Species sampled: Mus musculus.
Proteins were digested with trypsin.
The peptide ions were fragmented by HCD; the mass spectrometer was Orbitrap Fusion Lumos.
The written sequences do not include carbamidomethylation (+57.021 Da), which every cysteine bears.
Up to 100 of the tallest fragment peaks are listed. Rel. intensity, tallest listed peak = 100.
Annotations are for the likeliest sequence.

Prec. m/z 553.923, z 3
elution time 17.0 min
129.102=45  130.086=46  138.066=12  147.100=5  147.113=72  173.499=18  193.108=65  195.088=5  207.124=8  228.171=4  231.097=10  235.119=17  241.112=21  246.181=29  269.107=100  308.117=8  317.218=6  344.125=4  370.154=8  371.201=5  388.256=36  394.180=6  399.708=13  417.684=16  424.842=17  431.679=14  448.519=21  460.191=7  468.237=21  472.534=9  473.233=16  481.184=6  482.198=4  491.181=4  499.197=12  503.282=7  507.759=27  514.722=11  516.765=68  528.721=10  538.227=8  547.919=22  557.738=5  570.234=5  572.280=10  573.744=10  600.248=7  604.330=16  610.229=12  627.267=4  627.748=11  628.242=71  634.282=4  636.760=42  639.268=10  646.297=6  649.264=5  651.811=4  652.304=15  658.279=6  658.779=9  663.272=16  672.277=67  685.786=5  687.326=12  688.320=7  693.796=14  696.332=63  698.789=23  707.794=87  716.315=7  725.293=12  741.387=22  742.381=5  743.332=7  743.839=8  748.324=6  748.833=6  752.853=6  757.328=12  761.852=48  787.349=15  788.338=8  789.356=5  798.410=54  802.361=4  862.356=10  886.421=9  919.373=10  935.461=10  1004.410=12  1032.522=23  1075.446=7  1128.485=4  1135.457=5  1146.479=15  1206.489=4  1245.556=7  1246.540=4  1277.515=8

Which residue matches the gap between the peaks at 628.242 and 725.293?
Taking the difference yields 97.051, in agreement with proline (P), residue mass 97.053.

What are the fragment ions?
147.113 (y(1)), 246.181 (y(2)), 317.218 (y(3)), 388.256 (y(4)), 503.282 (y(5)), 604.330 (y(6)), 741.387 (y(7)), 371.201 (y(7)^2), 798.410 (y(8)), 399.708 (y(8)^2), 935.461 (y(9)), 468.237 (y(9)^2), 1032.522 (y(10)), 516.765 (y(10)^2), 696.332 (y(13)^2), 761.852 (y(14)^2), 269.107 (b(2)), 370.154 (b(3)), 499.197 (b(4)), 628.242 (b(5)), 725.293 (b(6)), 862.356 (b(7)), 431.679 (b(7)^2), 919.373 (b(8)), 460.191 (b(8)^2), 528.721 (b(9)^2), 636.760 (b(11)^2), 672.277 (b(12)^2), 707.794 (b(13)^2), 757.328 (b(14)^2), 129.102 (y(1)-H2O), 130.086 (y(1)-NH3), 228.171 (y(2)-H2O), 507.759 (y(10)-H2O^2), 572.280 (y(11)-H2O^2), 687.326 (y(13)-H2O^2), 752.853 (y(14)-H2O^2), 481.184 (b(4)-H2O), 610.229 (b(5)-H2O), 570.234 (b(10)-H2O^2), 627.748 (b(11)-H2O^2), 663.272 (b(12)-H2O^2), 698.789 (b(13)-H2O^2), 748.324 (b(14)-H2O^2), 241.112 (a(2)), 600.248 (a(5)), 547.919 (p-H2O^3), 195.088 (internal-HG), 207.124 (internal-PH-CO), 231.097 (internal-TE), 235.119 (internal-PH), 491.181 (internal-MTEE), 748.833 (b(14)-H2O^2 M+1)

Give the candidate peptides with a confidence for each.
HMTEEPHGHTDAAVK
Confidence: almost certain
Not ruled out: nothing close